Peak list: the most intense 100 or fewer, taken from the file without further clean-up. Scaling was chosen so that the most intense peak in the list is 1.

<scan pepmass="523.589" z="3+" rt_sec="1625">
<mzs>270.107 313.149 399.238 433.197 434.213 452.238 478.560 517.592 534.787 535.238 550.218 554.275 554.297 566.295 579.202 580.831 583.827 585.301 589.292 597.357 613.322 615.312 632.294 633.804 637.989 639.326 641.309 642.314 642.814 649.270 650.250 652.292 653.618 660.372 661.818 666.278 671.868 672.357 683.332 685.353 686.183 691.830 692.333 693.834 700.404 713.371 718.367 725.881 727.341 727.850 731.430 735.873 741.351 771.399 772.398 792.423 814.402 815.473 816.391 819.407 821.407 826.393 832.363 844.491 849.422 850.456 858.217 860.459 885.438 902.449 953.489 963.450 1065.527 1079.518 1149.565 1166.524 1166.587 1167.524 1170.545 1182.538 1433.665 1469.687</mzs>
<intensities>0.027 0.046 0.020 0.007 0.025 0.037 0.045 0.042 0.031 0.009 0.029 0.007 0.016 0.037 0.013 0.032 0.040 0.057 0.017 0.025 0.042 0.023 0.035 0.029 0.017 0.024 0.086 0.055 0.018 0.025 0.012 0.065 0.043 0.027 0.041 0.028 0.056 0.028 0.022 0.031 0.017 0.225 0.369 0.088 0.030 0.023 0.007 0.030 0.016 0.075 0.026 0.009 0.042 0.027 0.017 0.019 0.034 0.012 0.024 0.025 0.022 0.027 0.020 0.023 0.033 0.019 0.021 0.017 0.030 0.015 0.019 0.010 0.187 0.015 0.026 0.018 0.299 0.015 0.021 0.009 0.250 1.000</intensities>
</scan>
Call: VSTDTYAEIREER
Conf.: 90%
Mods: none
Calculated mass: 1567.7478 Da
Intensity explained: 53%
Protein match: SusC-like TonB-dependent receptor (Fjoh_0403, A5FMY7)
Interpreted peaks: 433.20 y3, 1065.53 y8, 1166.59 y9, 641.31 y10^2, 691.83 y11^2, 1469.69 y12, 685.35 y5-NH3, 814.40 y6-NH3, 885.44 y7-NH3, 1149.57 y9-NH3, 632.29 y10-H2O^2, 517.59 precursor-H2O^3, 399.24 int. EIR, 692.33 y11^2 M+1

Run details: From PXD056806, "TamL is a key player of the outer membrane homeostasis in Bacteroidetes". The sample under study is from Flavobacterium johnsoniae. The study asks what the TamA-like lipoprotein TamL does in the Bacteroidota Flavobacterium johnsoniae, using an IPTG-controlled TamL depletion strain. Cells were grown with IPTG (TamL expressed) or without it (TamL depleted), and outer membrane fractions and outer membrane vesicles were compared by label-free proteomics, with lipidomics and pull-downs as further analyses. Conditions of this sample: medium: CYE medium. The digest was prepared with trypsin. Mass spectrometer used: timsTOF Pro.